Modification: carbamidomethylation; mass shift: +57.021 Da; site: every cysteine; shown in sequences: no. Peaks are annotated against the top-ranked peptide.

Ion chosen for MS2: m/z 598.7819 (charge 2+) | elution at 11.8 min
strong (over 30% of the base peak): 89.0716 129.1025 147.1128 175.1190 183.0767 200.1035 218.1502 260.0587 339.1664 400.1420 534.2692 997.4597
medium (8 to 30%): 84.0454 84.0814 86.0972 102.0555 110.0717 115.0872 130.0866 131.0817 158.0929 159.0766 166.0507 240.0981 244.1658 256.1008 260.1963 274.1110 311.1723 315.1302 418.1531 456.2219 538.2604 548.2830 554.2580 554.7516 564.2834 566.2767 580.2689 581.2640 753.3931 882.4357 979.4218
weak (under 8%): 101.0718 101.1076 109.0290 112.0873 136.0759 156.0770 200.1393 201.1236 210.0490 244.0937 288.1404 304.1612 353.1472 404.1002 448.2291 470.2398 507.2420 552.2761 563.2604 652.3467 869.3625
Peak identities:
- y1 +K, 147.11
- y2 +A, 218.15
- y5 +YRD, 652.35
- y6 +T, 753.39
- y7 +E, 882.44
- y8 +D, 997.46
- y9++ +Q, 563.26
- b2 +AQ, 200.10
- b3 +D, 315.13
- b8, 979.42
- y1-H2O, 129.10
- y1-NH3, 130.09
- y2-H2O, 200.14
- y2-NH3, 201.12
- y9-H2O++, 554.26
- y9-NH3++, 554.75
- b2-NH3, 183.08
- immonium E-H2O, 84.05
- immonium K-NH3, 84.08
- immonium Q, 101.07
- immonium K, 101.11
- immonium E, 102.06
- immonium R-NH3, 112.09
- immonium Y, 136.08
Assignment: AQDETYRDAK
Confidence in the match: confident, 99%
Also possible: n/a
Formula: C49H77N15O20
Monoisotopic mass: 1195.5469 Da
Precursor error: +1.9 ppm
Cleavages seen: 7 of 9
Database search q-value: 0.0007
Protein match: Spectrin beta chain (unc-70, E0AHA7)
Location: 1357-1366
Taxon: Caenorhabditis elegans
Neutral mass: 1195.549 Da
Order not fixed by the main ion series: Y6-D8

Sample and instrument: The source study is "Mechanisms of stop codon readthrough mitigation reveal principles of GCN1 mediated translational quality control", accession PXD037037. Species in the dataset: Caenorhabditis elegans and Homo sapiens. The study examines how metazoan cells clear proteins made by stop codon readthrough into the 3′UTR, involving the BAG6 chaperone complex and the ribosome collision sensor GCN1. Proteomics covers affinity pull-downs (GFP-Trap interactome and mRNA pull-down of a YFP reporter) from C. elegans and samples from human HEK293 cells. Proteolytic enzyme: trypsin. The instrument in this experiment was Q Exactive HF; ions were fragmented by HCD.